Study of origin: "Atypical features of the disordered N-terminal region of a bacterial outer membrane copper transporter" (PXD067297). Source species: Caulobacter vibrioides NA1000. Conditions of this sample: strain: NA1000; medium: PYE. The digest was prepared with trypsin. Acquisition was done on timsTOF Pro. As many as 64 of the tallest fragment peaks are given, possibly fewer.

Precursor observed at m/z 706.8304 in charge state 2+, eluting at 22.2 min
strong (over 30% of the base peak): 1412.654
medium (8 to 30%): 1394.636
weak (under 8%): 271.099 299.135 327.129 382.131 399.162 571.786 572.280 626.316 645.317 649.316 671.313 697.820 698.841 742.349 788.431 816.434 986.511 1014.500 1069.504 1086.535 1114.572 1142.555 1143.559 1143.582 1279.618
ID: YYSTRPFVQHD
Assignment confidence: near certain
Other possibilities: none in contention
Molecular formula: C65H89N17O19; Precursor mass error: -4.1 ppm; Share of listed intensity explained: 84%; Bond coverage: 5 of 10; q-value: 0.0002; Precursor neutral mass: 1411.646 Da; Cleavage: one end was not made by the enzyme
What each peak is: 271.10: y2; 399.16: y3; 742.35: y6; 1086.54: y9; 327.13: b2; 671.31: b5; 1014.50: b8; 1142.56: b9; 571.79: b9(2+); 1279.62: b10; 382.13: y3-NH3; 1069.50: y9-NH3; 299.14: a2; 986.51: a8; 697.82: precursor-H2O(2+); 1412.65: precursor; 1143.56: b9 M+1